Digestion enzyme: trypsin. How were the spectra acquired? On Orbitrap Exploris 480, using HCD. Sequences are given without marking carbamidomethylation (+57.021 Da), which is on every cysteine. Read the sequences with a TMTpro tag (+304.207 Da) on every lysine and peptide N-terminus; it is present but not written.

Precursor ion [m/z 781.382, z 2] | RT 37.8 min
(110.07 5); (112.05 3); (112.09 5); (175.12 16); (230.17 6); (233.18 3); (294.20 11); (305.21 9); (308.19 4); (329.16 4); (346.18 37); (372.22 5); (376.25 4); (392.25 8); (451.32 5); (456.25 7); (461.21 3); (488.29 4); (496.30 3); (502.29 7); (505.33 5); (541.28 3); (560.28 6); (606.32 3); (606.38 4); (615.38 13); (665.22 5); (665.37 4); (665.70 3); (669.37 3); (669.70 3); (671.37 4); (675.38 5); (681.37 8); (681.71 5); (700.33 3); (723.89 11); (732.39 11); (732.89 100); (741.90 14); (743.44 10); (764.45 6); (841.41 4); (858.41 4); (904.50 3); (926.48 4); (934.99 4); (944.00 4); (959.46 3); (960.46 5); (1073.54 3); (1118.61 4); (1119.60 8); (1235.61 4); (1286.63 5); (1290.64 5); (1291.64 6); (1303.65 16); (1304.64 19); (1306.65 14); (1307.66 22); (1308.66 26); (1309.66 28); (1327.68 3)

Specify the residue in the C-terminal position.
It is arginine (R).

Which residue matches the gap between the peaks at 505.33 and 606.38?
gap=101.05; residue=threonine (T); residue mass=101.05

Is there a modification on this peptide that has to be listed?
Yes, as follows: phosphorylation on S7.

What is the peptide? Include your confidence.
- SLTSAAS[+79.9663]VDGNR | confident, 98%

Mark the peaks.
y1 175.12
y3 346.18
y4 461.21
y5 560.28
b1 392.25
b2 505.33
b3 606.38
b5 764.45
y3-NH3 329.16
y7-H3PO4 700.33
y9-H3PO4 858.41
y10-H3PO4 959.46
b7-H3PO4 904.50
b9-H3PO4 1118.61
prec-H3PO4 2+ 732.39
immonium R-NH3 112.09
cleaved tag 305.21

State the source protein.
Protein NDRG2 (NDRG2, Q9UN36), residues 332 to 343.

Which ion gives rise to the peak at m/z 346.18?
m/z 346.18 is assigned as y3, that is, the last 3 residues (GNR), charge 1+.

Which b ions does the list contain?
b1, b2, b3 and b5.